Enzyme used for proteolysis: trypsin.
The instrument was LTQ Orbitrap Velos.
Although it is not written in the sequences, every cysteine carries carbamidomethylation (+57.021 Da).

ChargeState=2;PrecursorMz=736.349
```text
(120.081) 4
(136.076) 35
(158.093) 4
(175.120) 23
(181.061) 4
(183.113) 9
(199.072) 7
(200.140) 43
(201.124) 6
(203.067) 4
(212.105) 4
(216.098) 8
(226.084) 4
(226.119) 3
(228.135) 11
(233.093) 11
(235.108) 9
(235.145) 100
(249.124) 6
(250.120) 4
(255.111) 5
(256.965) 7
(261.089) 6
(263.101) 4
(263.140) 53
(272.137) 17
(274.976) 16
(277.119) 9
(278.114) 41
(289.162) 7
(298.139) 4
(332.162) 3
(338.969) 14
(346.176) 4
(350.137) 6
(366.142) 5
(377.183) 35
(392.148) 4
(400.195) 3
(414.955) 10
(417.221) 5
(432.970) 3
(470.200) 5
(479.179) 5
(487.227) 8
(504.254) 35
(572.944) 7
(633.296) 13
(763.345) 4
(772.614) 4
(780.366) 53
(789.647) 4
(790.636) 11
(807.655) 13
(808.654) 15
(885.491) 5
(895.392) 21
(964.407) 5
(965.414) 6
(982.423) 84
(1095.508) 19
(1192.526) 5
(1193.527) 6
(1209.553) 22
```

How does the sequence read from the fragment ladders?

The precursor at m/z 736.349 with charge 2+ has a neutral mass of 1470.683 Da.

From a start of water plus a proton (19.018), the y ions read from the C-terminal end:
y1 175.120: +156.102 = R
y2 289.162: +114.042 = N
y3 417.221: +128.059 = Q
y4 504.254: +87.033 = S
y5 633.296: +129.042 = E
y6 780.366: +147.070 = F
y7 895.392: +115.026 = D
y8 982.423: +87.031 = S
y9 1095.508: +113.085 = L/I
y10 1209.553: +114.045 = N
Difference between MH+ and the last y ion: 262.14 = maybe V + Y; order not shown

The b ions, taken from the N-terminus, build up from a proton (1.007):
b2 263.140: +262.133 = maybe V + Y; order not shown
b3 377.183: +114.043 = N

What the steps support is [262.133 Da]NLSDFESQNR; they leave the rest open. I and L are not distinguished.

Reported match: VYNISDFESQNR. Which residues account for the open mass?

Gap 262.133 -> VY (262.132)
The peptide's calculated mass is 1470.674 Da.

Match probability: 0.99
Ion assignments:
175.120 → y1
289.162 → y2
417.221 → y3
504.254 → y4
633.296 → y5
780.366 → y6
895.392 → y7
982.423 → y8
1095.508 → y9
1209.553 → y10
263.140 → b2
377.183 → b3
158.093 → y1-NH3
272.137 → y2-NH3
400.195 → y3-NH3
487.227 → y4-NH3
763.345 → y6-NH3
964.407 → y8-H2O
1192.526 → y10-NH3
235.145 → a2
183.113 → internal IS-H2O
200.140 → internal NI-CO
201.124 → internal IS
203.067 → internal SD
216.098 → internal SQ
228.135 → internal NI
235.108 → internal DF-CO
249.124 → internal FE-CO
250.120 → internal YN-CO
263.101 → internal DF
277.119 → internal FE
278.114 → internal YN
350.137 → internal SDF
392.148 → internal DFE
479.179 → internal SDFE
120.081 → immonium F
136.076 → immonium Y
1193.527 → y10-NH3 13C